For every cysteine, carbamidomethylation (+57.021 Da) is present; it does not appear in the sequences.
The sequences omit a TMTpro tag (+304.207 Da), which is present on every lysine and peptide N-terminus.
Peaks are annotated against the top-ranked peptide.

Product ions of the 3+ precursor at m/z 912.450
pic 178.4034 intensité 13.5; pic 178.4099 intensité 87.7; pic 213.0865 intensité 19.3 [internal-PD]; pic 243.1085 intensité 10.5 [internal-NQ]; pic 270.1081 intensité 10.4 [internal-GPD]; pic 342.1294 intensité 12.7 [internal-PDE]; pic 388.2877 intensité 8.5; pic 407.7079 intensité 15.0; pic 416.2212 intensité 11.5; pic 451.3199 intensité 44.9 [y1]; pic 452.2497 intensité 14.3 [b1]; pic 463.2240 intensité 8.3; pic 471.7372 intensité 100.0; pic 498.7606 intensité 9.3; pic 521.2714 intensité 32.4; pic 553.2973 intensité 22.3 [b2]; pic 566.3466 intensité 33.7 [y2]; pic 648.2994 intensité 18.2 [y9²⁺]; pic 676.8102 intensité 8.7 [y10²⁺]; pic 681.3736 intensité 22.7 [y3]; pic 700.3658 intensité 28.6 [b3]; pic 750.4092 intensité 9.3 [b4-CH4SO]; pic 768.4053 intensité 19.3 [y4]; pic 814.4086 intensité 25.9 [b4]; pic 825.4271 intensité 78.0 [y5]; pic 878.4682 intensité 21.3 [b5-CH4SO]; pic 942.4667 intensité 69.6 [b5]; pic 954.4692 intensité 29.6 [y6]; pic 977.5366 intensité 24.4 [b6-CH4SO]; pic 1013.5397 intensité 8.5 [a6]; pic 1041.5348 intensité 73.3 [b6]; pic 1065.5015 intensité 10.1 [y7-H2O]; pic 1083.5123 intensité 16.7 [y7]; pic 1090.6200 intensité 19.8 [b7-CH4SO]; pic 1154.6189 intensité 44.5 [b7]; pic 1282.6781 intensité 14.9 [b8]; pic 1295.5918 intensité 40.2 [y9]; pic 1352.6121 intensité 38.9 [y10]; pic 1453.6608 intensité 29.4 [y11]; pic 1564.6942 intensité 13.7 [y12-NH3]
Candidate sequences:
1. M[Oxidation]TFNQVIQTGPDEEGSDDK	99%
Modifications: oxidation on M1
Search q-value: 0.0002
Protein: Importin-7 (IPO7, O95373)
Protein positions: 586-604
Residues whose order the peaks leave open: P11-D12

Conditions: The sample under study is from Homo sapiens. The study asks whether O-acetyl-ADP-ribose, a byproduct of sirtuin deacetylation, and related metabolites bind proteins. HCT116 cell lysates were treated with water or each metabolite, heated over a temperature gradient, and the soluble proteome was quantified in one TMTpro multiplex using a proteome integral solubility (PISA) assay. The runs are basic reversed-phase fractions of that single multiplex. Experimental condition: strain: HCT116; material: cell lysate; extract: soluble fraction after 48-58 °C heat gradient; multiplexed treatments: water control, O-acetyl-ADP-ribose, ADP-ribose, nicotinamide, NAD, AMP (1 mM each). Cleaved with trypsin. Acquisition details: instrument Orbitrap Fusion Lumos, fragmentation HCD.